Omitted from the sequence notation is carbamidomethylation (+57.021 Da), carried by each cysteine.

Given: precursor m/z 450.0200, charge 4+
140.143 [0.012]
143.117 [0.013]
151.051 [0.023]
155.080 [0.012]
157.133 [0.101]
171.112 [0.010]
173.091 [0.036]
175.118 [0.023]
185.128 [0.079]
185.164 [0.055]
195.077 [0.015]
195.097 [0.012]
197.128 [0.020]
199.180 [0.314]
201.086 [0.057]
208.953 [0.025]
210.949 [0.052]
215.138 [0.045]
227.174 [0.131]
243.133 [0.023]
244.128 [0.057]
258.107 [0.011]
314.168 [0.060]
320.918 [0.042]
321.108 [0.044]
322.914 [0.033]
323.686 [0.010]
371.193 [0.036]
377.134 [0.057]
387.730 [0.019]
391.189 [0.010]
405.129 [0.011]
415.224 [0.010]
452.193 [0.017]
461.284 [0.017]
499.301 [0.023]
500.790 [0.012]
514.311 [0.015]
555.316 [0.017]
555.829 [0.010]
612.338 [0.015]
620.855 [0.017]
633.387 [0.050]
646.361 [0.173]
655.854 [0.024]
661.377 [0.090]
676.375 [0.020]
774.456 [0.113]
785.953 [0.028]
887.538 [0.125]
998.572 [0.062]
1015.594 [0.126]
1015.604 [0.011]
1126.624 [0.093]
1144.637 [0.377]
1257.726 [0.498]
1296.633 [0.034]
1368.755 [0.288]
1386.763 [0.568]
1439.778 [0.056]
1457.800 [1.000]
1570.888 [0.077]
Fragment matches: 1457.800 is y13, 1386.763 is y12, 1257.726 is y11, 1144.637 is y10, 199.180 is a2, 1368.755 is y12-H2O, 646.361 is y6, 227.174 is b2, 887.538 is y8, 774.456 is y7, 157.133 is int LA-CO, 1126.624 is y10-H2O, 185.128 is int LA, 1570.888 is y14, 998.572 is y9-NH3, 314.168 is int LAE, 201.086 is int AE, 1439.778 is y13-H2O, 215.138 is int EL-CO, 371.193 is int LEQ, 173.091 is int AE-CO, 785.953 is y14^2, 499.301 is y9-H2O^2, 175.118 is y1, 243.133 is int EL, 387.730 is y7^2, 620.855 is y11-NH3^2, 461.284 is y4, 1015.604 is y9, 258.107 is int EQ, 323.686 is y6^2
Likeliest peptide: ILLAELEQLKGQGK[Methyl]SR
Certainty: highly likely, 85%
PTMs: methylation on K14 | Molecular formula: C79H141N23O24 | Error: -0.6 ppm | Share of listed intensity explained: 83% | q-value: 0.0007 | Protein: Vimentin (VIM, P08670) | Organism: Homo sapiens | Neutral mass: 1796.051 Da | Stretches of unproven order: G11-Q12, G13-S15

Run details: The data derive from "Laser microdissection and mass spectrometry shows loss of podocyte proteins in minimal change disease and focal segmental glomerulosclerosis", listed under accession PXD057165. Organism: Homo sapiens. FFPE kidney sections on PEN slides, deparaffinized; glomeruli laser-microdissected; proteins extracted by heating at 98°C in Tris/zwittergent, reduced with TCEP, alkylated with iodoacetamide, digested with trypsin/LysC; label-free LC-MS/MS on Q Exactive. Sample conditions: material: kidney glomeruli (laser-microdissected, FFPE biopsy); clinical group: control (time zero kidney transplant). Cleavage enzyme: trypsin. Analysis was carried out on Q Exactive.